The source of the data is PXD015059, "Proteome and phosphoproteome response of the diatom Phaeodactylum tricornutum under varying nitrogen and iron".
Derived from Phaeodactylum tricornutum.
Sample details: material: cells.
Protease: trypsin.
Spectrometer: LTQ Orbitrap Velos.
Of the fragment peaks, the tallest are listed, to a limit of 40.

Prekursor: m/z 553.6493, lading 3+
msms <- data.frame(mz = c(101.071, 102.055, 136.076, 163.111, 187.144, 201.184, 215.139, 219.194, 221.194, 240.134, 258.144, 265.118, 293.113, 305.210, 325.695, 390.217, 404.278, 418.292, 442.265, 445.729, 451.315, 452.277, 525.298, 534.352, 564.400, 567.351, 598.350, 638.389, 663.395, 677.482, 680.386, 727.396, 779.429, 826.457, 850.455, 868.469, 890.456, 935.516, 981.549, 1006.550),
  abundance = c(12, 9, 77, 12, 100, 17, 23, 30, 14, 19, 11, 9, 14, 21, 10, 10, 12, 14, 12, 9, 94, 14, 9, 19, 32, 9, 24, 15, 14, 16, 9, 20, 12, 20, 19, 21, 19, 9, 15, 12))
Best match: TLGSLIAIYEM(ox)K(itraq8)
P(correct): 85%
Chemical formula: C68[13C]7H127N16[15N]O22S
Precursor error: -0.4 ppm
Protein match: Glucose-6-phosphate isomerase (GPI, A5XB29)
Location: 487-498
Measured neutral mass: 1657.926 Da
Residues the ladder does not order: T1-L2, G3-I8
Peak annotations:
187.144  a_2
451.315  y_1
136.076  immonium Y
598.350  y_2
215.139  b_2
305.210  whole tag
826.457  y_4-64
727.396  y_3
890.456  y_4
534.352  y_2-64
240.134  int(LGS-18)
638.389  b_7-18
663.395  y_3-64
293.113  int(YE)
258.144  int(LGS)
102.055  immonium E
265.118  int(YE-28)
567.351  b_6-18
445.729  y_4^2